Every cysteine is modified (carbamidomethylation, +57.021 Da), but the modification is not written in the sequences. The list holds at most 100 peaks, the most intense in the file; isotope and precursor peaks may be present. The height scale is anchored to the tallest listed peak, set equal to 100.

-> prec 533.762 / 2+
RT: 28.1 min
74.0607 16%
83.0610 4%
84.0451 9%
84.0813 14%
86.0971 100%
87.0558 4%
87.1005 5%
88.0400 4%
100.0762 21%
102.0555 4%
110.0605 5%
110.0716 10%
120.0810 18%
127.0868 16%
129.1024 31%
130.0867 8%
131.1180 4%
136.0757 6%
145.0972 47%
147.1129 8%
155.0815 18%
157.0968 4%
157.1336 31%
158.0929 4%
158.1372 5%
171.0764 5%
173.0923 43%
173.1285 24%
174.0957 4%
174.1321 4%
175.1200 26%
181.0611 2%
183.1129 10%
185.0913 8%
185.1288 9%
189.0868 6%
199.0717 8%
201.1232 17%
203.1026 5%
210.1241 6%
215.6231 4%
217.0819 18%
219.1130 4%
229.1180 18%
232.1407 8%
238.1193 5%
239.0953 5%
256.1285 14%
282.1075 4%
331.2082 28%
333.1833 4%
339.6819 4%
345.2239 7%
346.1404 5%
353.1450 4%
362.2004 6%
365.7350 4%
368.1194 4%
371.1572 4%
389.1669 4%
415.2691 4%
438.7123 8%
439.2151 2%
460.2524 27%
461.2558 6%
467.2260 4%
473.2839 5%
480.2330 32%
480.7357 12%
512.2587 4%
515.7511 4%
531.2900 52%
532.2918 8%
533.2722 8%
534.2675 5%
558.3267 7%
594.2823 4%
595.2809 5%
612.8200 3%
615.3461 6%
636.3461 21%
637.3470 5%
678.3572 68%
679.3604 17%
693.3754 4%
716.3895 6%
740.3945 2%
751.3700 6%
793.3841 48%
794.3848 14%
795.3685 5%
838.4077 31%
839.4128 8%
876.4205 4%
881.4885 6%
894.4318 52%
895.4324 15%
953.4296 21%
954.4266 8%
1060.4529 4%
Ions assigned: 175.1200 [y1 +R], 331.2082 [y3 +GV], 460.2524 [y4 +E], 531.2900 [y5 +A], 678.3572 [y6 +F], 339.6819 [y6++], 793.3841 [y7 +D], 894.4318 [y8 +T], 173.0923 [b2 +AT], 389.1669 [b4 +TD], 158.0929 [y1-NH3], 876.4205 [y8-H2O], 438.7123 [y8-H2O++], 155.0815 [b2-H2O], 256.1285 [b3-H2O], 371.1572 [b4-H2O], 145.0972 [a2], 129.1024 [int GV-CO], 157.0968 [int GV], 185.0913 [int TT-H2O], 189.0868 [int TD-CO], 199.0717 [int TD-H2O], 203.1026 [int TT], 217.0819 [int TD], 219.1130 [int FA], 74.0607 [immonium T], 84.0451 [immonium E-H2O], 88.0400 [immonium D], 102.0555 [immonium E], 120.0810 [immonium F], 174.0957 [b2 isotope], 439.2151 [y8-H2O++ isotope], 461.2558 [y4 isotope], 532.2918 [y5 isotope], 679.3604 [y6 isotope], 794.3848 [y7 isotope], 895.4324 [y8 isotope]
Candidate sequences:
1. ATTDFAEGVR - 99%
Mods: none
Formula: C45H71N13O17
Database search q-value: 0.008
Source protein: Short chain 3-hydroxyacyl-CoA dehydrogenase / enoyl-CoA hydratase (FRAAL5547, Q0RED0)
Protein positions: 238-247
Probable co-eluting peptide: IDSDYQIGR/2 at m/z 533.76, with 229.1180 [b2], 232.1407 [y2], 345.2239 [y3], 473.2839 [y4], 636.3461 [y5], 751.3700 [y6], 838.4077 [y7], 953.4296 [y8]

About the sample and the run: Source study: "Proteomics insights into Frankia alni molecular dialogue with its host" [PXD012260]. The sample was sourced from Frankia alni ACN14a. Sample conditions: strain: ACN14a. Cleaved with trypsin. Acquired on Q Exactive.